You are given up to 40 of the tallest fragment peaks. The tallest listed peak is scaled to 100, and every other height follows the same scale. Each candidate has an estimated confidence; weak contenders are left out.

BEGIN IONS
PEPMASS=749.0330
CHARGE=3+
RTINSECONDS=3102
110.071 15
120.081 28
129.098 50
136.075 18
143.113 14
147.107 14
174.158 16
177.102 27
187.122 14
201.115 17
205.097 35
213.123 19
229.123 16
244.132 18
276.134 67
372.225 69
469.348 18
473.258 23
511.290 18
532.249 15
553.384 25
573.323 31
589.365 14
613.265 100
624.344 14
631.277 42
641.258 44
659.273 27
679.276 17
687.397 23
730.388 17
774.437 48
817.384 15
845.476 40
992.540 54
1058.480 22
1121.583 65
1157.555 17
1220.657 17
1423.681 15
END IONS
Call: LAGADPVLGVEM[+15.9949]ASTGEVATFGH (uncertain, 50%); or none of these (uncertain, 50%)
Measured neutral mass: 2244.077 Da
Fragment annotation:
mz,ion
120.081,F immonium
1058.480,y11-18
817.384,y8
532.249,y5
110.071,H immonium
624.344,b7

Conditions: Digestion protease: trypsin.